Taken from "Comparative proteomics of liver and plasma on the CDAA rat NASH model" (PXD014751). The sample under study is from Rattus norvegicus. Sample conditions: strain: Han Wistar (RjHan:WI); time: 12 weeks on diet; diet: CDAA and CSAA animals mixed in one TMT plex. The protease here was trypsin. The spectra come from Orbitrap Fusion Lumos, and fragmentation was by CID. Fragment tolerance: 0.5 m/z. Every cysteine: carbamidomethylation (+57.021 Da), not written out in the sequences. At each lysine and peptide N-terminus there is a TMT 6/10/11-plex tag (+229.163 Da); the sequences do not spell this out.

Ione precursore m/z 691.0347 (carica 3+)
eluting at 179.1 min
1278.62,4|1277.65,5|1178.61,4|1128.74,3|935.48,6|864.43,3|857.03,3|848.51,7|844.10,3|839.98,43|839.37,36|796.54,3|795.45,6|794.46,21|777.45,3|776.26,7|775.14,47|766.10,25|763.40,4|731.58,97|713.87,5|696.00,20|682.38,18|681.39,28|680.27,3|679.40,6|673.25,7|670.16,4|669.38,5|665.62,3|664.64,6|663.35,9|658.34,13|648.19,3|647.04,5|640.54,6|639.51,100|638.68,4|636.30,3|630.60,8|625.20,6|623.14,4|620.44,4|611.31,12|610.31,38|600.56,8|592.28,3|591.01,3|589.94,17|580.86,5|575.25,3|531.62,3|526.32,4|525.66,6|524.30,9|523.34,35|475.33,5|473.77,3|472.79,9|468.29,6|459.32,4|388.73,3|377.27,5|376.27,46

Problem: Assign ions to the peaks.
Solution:
376.27 y1 +K
523.34 y2 +F
610.31 y3 +S
681.39 y4 +A
794.46 y5 +I
763.40 b5
864.43 b6 +T
935.48 b7 +A
468.29 b7²⁺
1178.61 b9 +DQ
589.94 b9²⁺
1277.65 b10 +V
639.51 b10²⁺
696.00 b11²⁺ +I
731.58 b12²⁺ +A
775.14 b13²⁺ +S
848.51 b14²⁺ +F
663.35 y4-H2O
766.10 b13-H2O²⁺
839.37 b14-H2O²⁺
377.27 y1 M+1
524.30 y2 M+1
611.31 y3 M+1
795.45 y5 M+1
1278.62 b10 M+1

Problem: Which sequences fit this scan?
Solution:
1. TTDTDTADQVIASFK (99%)

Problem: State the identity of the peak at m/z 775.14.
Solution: m/z: 775.14 | Ion: b13²⁺ | Description: the first 13 residues (TTDTDTADQVIAS), charge 2+